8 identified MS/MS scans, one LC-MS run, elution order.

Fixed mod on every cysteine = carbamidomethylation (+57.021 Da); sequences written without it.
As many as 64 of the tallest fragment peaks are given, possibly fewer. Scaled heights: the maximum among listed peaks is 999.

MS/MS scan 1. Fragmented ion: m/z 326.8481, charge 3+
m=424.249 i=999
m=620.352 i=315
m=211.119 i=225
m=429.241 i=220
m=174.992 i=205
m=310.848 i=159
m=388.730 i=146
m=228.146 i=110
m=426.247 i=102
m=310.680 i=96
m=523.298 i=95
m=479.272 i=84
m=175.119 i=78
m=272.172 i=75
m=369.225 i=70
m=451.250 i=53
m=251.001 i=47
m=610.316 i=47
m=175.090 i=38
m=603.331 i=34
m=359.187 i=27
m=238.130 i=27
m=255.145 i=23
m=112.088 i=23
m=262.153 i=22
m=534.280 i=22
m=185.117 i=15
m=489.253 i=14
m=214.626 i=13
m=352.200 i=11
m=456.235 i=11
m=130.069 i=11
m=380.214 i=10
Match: MARPPGPPR
Match confidence: 99%
Other possibilities: -
Calculated mass: 977.5229 Da; Error: -0.4 ppm; Matched intensity: 68%; Cleavages seen: 8 of 8; From protein: Transcription factor Gibbin (AHDC1, Q5TGY3)
Peaks accounted for: 424.25 (y8(2+)) | 620.35 (y6) | 388.73 (y7(2+)) | 228.15 (int AR) | 426.25 (y4) | 310.68 (y6(2+)) | 523.30 (y5) | 175.12 (y1) | 272.17 (y2) | 369.23 (y3) | 610.32 (b6) | 175.09 (a2) | 603.33 (y6-NH3) | 359.19 (b3) | 255.15 (y2-NH3) | 112.09 (immonium R-NH3) | 262.15 (y5(2+)) | 185.12 (y3(2+)) | 352.20 (y3-NH3) | 456.24 (b4) | 380.21 (y7-NH3(2+))

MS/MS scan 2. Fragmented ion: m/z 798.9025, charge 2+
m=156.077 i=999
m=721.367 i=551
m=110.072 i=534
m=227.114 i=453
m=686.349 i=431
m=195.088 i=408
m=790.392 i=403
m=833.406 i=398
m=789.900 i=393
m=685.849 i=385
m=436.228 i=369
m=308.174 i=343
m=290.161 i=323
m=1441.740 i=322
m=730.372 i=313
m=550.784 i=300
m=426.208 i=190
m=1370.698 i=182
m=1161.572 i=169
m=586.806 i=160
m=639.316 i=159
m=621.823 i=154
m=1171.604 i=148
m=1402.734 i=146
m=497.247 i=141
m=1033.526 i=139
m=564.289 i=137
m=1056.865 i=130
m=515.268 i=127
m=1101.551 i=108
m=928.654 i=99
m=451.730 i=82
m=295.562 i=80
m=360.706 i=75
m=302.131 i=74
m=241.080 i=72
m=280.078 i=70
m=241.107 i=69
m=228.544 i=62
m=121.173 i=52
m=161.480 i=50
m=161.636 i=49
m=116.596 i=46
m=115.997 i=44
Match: HGLQGASLGHAAAAQAH
Match confidence: 99%
Other possibilities: -
Calculated mass: 1595.7917 Da; Error: -0.8 ppm; Matched intensity: 87%; Cleavages seen: 13 of 16; From protein: Transcription factor Gibbin (AHDC1, Q5TGY3)
Peaks accounted for: 156.08 (y1) | 721.37 (b16(2+)) | 110.07 (immonium H) | 227.11 (y2) | 686.35 (b15(2+) 13C) | 195.09 (b2) | 790.39 (precursor-NH3(2+)) | 833.41 (y9) | 789.90 (precursor-H2O(2+)) | 685.85 (b15(2+)) | 436.23 (b4) | 308.17 (b3) | 290.16 (b3-H2O) | 1441.74 (b16) | 730.37 (y16(2+)) | 550.78 (b12(2+)) | 426.21 (y4) | 1370.70 (b15) | 1161.57 (y13) | 639.32 (y7) | 621.82 (b14(2+)) | 1171.60 (b13) | 1402.73 (y15) | 497.25 (y5) | 1033.53 (y11) | 564.29 (b6) | 515.27 (b11(2+))

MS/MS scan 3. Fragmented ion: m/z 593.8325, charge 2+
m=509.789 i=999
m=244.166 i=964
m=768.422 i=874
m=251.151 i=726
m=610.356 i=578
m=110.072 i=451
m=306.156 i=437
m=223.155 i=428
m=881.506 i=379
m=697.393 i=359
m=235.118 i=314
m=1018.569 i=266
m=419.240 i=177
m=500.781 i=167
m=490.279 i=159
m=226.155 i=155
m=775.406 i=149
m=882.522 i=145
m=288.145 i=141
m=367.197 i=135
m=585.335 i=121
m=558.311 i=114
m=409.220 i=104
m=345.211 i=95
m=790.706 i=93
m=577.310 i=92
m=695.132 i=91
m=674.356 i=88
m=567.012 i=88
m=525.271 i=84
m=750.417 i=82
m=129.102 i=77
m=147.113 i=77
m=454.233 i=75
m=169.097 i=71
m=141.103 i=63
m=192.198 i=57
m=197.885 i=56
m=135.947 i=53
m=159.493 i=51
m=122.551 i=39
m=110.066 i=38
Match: APHLASPPATPK
Match confidence: 99%
Other possibilities: -
Calculated mass: 1185.6506 Da; Error: -0.1 ppm; Matched intensity: 88%; Cleavages seen: 10 of 11; From protein: Transcription factor Gibbin (AHDC1, Q5TGY3)
Peaks accounted for: 509.79 (y10(2+)) | 244.17 (y2) | 768.42 (y8) | 251.15 (int HL) | 610.36 (y6) | 110.07 (immonium H) | 306.16 (b3) | 223.16 (int HL-CO) | 881.51 (y9) | 697.39 (y7) | 235.12 (int PH) | 1018.57 (y10) | 419.24 (b4) | 500.78 (y10-H2O(2+)) | 490.28 (b5) | 226.16 (y2-H2O) | 288.15 (b3-H2O) | 367.20 (int PPAT) | 558.31 (y11(2+)) | 409.22 (int HLAS) | 345.21 (y3) | 577.31 (b6) | 674.36 (b7) | 750.42 (y8-H2O) | 129.10 (y1-H2O) | 147.11 (y1) | 169.10 (b2) | 141.10 (a2)

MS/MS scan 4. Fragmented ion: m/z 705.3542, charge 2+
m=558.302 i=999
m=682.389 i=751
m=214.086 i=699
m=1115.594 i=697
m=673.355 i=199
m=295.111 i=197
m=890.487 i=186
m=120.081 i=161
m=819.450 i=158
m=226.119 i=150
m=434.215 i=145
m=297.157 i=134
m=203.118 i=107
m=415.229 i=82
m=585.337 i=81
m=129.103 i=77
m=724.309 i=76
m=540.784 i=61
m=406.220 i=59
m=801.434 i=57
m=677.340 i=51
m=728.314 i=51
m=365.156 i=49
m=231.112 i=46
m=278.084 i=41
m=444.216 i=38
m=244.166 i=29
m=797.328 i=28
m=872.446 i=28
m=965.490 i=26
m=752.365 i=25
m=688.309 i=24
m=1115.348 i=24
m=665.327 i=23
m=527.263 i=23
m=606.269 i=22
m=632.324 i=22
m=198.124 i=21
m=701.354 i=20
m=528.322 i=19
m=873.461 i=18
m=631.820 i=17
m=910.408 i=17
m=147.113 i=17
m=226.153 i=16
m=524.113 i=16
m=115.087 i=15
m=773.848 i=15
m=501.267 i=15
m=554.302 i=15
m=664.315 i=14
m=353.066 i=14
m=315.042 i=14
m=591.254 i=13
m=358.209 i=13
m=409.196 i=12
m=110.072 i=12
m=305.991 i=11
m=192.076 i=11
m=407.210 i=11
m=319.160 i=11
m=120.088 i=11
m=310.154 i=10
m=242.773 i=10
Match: FM(ox)PQAHPGLGGGPK
Match confidence: 99%
Other possibilities: -
Calculated mass: 1408.6922 Da; Error: +1.2 ppm; Matched intensity: 72%; Cleavages seen: 10 of 13; From protein: Transcription factor Gibbin (AHDC1, Q5TGY3)
Peaks accounted for: 558.30 (y12(2+)) | 682.39 (y8) | 1115.59 (y12) | 673.36 (precursor-CH4SO(2+)) | 295.11 (b2) | 890.49 (y10) | 120.08 (immonium F) | 819.45 (y9) | 226.12 (int PQ) | 434.22 (int PQAH) | 297.16 (int PQA) | 415.23 (y5) | 585.34 (y7) | 129.10 (y1-H2O) | 728.31 (b6) | 231.11 (b2-CH4SO) | 244.17 (y2) | 527.26 (b5-CH4SO) | 632.32 (y13(2+) 13C) | 198.12 (int PQ-CO) | 873.46 (y10-NH3) | 631.82 (y13(2+)) | 147.11 (y1) | 226.15 (y2-H2O) | 501.27 (y11-NH3(2+)) | 591.25 (b5) | 358.21 (y4) | 110.07 (immonium H)

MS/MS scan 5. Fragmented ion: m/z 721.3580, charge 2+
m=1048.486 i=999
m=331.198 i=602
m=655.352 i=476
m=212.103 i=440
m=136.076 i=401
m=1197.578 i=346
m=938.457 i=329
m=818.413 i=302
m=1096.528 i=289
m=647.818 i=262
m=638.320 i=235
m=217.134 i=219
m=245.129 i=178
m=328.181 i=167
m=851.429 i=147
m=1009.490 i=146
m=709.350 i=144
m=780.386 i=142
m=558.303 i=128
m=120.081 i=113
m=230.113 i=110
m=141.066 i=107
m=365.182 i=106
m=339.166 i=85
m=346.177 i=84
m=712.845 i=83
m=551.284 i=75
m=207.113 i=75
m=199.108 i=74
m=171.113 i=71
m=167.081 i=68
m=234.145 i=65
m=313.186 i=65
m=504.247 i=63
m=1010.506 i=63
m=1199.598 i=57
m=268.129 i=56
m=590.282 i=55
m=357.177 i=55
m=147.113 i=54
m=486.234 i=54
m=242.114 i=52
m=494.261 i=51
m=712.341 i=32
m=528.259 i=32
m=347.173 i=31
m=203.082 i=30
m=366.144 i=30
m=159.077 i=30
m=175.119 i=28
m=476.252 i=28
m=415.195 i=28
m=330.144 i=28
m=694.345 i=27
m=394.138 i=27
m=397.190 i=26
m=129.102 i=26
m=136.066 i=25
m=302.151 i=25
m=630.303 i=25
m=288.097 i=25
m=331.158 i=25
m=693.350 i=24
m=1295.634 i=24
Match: FPTSASAAASGYPSK
Match confidence: 90%
Other possibilities: -
Calculated mass: 1440.6885 Da; Error: +9.0 ppm; Matched intensity: 63%; Cleavages seen: 14 of 14; From protein: Transcription factor Gibbin (AHDC1, Q5TGY3)
Peaks accounted for: 331.20 (y3) | 212.10 (int ASA-H2O) | 136.08 (immonium Y) | 1197.58 (y13) | 938.46 (y10) | 1096.53 (y12) | 647.82 (y14(2+)) | 638.32 (y6) | 217.13 (a2) | 245.13 (b2) | 851.43 (y9) | 1009.49 (y11) | 709.35 (y7) | 780.39 (y8) | 120.08 (immonium F) | 230.11 (int ASA) | 141.07 (int SA-H2O) | 346.18 (b3) | 712.85 (precursor-NH3(2+)) | 551.28 (y5) | 199.11 (int PT) | 171.11 (int PT-CO) | 234.15 (y2) | 313.19 (y3-H2O) | 504.25 (b5) | 590.28 (y13-H2O(2+)) | 357.18 (int PTSA) | 147.11 (y1) | 486.23 (b5-H2O) | 494.26 (y4) | 712.34 (precursor-H2O(2+)) | 159.08 (int SA) | 476.25 (y4-H2O) | 415.20 (b4-H2O) | 129.10 (y1-H2O)

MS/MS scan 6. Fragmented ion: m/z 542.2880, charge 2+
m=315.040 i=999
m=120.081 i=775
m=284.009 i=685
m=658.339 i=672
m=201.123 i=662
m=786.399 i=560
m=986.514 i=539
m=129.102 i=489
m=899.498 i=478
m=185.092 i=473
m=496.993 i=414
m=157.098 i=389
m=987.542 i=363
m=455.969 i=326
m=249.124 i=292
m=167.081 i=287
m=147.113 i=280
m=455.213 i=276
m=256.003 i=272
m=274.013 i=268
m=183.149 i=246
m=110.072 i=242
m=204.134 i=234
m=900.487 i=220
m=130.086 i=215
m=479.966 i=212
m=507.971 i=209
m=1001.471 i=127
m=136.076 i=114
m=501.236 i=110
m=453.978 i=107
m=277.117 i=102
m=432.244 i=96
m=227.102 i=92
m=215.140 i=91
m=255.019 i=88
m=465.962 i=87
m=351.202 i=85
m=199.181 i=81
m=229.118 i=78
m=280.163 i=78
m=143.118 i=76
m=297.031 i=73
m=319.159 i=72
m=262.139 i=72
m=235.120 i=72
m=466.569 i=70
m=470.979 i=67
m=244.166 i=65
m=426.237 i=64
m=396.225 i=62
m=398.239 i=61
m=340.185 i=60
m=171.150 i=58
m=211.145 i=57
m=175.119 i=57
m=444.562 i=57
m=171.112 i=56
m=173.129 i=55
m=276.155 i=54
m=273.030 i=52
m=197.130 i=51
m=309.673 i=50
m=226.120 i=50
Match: PSLGAPELDGK
Match confidence: 99%
Other possibilities: -
Calculated mass: 1082.5608 Da; Error: +0.6 ppm; Matched intensity: 35%; Cleavages seen: 8 of 10; From protein: Transcription factor Gibbin (AHDC1, Q5TGY3)
Peaks accounted for: 658.34 (y6) | 786.40 (y8) | 986.51 (y10) | 129.10 (y1-H2O) | 185.09 (b2) | 157.10 (a2) | 167.08 (b2-H2O) | 147.11 (y1) | 455.21 (int PELD) | 204.13 (y2) | 130.09 (y1-NH3) | 432.24 (y4) | 280.16 (b3-H2O) | 319.16 (y3) | 426.24 (b5) | 398.24 (a5) | 340.19 (int PEL) | 226.12 (int GAP)

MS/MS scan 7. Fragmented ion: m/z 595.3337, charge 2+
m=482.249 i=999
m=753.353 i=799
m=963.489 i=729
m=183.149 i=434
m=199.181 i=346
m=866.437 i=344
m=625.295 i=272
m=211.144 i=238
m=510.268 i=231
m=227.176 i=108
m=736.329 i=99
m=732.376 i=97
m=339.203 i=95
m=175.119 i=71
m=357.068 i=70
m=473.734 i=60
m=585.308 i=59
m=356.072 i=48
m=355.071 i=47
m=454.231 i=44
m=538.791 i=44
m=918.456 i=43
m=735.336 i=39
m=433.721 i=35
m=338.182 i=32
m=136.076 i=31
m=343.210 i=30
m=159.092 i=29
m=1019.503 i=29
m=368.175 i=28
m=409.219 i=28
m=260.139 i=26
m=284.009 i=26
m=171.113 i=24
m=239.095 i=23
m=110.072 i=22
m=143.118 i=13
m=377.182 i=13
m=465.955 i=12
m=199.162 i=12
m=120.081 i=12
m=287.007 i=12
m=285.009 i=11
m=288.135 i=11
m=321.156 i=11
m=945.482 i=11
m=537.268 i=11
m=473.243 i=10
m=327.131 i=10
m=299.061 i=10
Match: LLPLQDTAYR
Match confidence: 99%
Other possibilities: -
Calculated mass: 1188.6503 Da; Error: +2.2 ppm; Matched intensity: 88%; Cleavages seen: 9 of 9; From protein: Transcription factor Gibbin (AHDC1, Q5TGY3)
Peaks accounted for: 482.25 (y8(2+)) | 753.35 (y6) | 963.49 (y8) | 183.15 (int LP-CO) | 199.18 (a2) | 866.44 (y7) | 625.30 (y5) | 211.14 (int LP) | 510.27 (y4) | 227.18 (b2) | 736.33 (y6-NH3) | 339.20 (int PLQ) | 175.12 (y1) | 473.73 (y8-NH3(2+)) | 454.23 (int PLQD) | 538.79 (y9(2+)) | 735.34 (y6-H2O) | 433.72 (y7(2+)) | 338.18 (y2) | 136.08 (immonium Y) | 368.18 (y6-H2O(2+)) | 409.22 (y3) | 377.18 (y6(2+)) | 321.16 (y2-NH3) | 945.48 (y8-H2O) | 473.24 (y8-H2O(2+))

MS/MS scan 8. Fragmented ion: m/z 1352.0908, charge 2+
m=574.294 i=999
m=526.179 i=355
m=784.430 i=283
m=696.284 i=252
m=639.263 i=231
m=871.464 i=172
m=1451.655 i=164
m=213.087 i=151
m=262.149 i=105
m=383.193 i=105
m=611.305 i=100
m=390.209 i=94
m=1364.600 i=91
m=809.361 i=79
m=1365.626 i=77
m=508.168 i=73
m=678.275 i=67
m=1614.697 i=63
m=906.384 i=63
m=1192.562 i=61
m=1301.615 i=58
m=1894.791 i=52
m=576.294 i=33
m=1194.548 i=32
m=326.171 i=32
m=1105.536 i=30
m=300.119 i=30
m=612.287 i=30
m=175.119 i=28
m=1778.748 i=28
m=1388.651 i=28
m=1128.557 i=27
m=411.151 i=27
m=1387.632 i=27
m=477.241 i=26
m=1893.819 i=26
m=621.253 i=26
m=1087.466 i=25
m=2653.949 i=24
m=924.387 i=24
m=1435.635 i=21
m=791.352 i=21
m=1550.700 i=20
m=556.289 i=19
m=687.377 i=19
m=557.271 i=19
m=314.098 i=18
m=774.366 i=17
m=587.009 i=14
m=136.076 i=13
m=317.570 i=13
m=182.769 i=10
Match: Q(deam)DSPDLGLDYYSGDSSMSPLPSQSR
Match confidence: 90%
Other possibilities: -
Calculated mass: 2702.1654 Da; Error: +0.6 ppm; Matched intensity: 74%; Cleavages seen: 9 of 24; From protein: Transcription factor Gibbin (AHDC1, Q5TGY3)
Peaks accounted for: 574.29 (y5) | 526.18 (b5-H2O) | 784.43 (y7) | 696.28 (b7-H2O) | 639.26 (b6-H2O) | 871.46 (y8) | 213.09 (int PD) | 262.15 (y2) | 383.19 (int PDLG) | 611.31 (int PDLGLD) | 390.21 (y3) | 809.36 (b8-H2O) | 326.17 (int PDL) | 300.12 (int DSP) | 175.12 (y1) | 411.15 (b4-H2O) | 477.24 (y4) | 1087.47 (b10-H2O) | 924.39 (b9-H2O) | 1435.64 (y14) | 791.35 (y15-NH3(2+)) | 556.29 (y5-H2O) | 687.38 (y6) | 557.27 (y5-NH3) | 314.10 (b3-H2O) | 136.08 (immonium Y)

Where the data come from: Biological source: Homo sapiens. Fragmentation | HCD.